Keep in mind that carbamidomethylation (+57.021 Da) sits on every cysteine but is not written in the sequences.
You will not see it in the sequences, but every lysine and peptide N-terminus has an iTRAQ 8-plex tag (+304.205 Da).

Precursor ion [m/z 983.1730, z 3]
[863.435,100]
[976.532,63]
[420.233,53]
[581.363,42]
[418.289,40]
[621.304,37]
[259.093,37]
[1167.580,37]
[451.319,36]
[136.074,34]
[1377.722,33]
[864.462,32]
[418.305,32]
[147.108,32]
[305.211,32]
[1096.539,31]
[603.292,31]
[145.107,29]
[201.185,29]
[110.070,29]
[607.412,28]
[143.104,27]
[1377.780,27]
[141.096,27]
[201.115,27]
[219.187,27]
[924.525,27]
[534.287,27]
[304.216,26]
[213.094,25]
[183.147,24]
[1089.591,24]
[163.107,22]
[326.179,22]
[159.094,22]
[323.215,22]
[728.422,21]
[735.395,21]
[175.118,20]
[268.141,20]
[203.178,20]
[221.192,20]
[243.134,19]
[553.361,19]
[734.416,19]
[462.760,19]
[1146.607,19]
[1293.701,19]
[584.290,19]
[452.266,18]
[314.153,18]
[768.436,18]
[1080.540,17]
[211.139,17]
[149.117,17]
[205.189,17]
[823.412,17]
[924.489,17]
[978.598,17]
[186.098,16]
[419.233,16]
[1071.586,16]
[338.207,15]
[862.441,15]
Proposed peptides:
1. DGGSLEILGFYDPLAGNDSDRK, 90%
Molecular formula: C115[13C]14H203N33[15N]2O43 | Explained intensity: 31% | Bond coverage: 10 of 21 | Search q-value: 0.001 | Precursor neutral mass: 2946.497 Da | Residues the ladder does not order: L5-E6, G9-F10, Y11-N17, D18-D20
Peak annotations:
863.44: b6+
976.53: b7+
420.23: b1+
621.30: b4+
451.32: y1+
136.07: Y immonium
305.21: whole tag
607.41: y2+
534.29: b3+
304.22: y2++
1089.59: b8+
462.76: y5++
1293.70: b10+
924.49: y5+
1071.59: b8-H2O+

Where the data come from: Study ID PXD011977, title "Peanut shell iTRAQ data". The material is from Arachis hypogaea. Experimental condition: run type: fraction series; material: shell; extract: high-pH reversed-phase peptide fraction; itraq channels: mixed treatment conditions. Peptides were produced with trypsin as the protease. The experiment used TripleTOF 5600 as its mass spectrometer.